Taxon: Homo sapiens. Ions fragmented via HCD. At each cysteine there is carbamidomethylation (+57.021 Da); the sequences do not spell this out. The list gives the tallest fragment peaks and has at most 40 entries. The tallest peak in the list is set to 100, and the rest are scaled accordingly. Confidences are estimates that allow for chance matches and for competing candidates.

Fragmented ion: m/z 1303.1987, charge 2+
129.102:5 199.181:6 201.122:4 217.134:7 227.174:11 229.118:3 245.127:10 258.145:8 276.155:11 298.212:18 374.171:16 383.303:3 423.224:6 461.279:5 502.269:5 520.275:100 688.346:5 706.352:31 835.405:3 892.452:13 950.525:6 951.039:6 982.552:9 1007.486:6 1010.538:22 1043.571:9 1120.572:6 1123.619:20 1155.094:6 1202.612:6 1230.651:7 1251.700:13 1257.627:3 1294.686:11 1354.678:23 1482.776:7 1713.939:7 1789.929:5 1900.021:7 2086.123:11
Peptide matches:
- LLALYNQGHIKPHIDSVWPFEK (0.99)
Mods: none; Chemical formula: C124H185N31O31; Error: -0.9 ppm; Bonds covered: 14 of 21; Organism: Homo sapiens; Precursor neutral mass: 2604.383 Da; Stretches of unproven order: L4-Q7, G8-H9, S16-V17, E21-K22
Identified fragments: 276.155 [y2 +EK], 423.224 [y3 +F], 520.275 [y4 +P], 706.352 [y5 +W], 892.452 [y7 +SV], 1007.486 [y8 +D], 1120.572 [y9 +I], 1257.627 [y10 +H], 1354.678 [y11 +P], 1482.776 [y12 +K], 1789.929 [y15 +GHI], 227.174 [b2 +LL], 298.212 [b3 +A], 1010.538 [b9], 1123.619 [b10 +I], 1251.700 [b11 +K], 1713.939 [b15], 1900.021 [b17 +SV], 950.525 [b17++], 2086.123 [b18 +W], 1043.571 [b18++], 129.102 [y1-H2O], 258.145 [y2-H2O], 502.269 [y4-H2O], 688.346 [y5-H2O], 199.181 [a2], 1294.686 [parent-NH3++], 201.122 [ID-CO internal], 217.134 [PF-CO internal], 229.118 [ID internal], 245.127 [PF internal], 374.171 [PFE internal]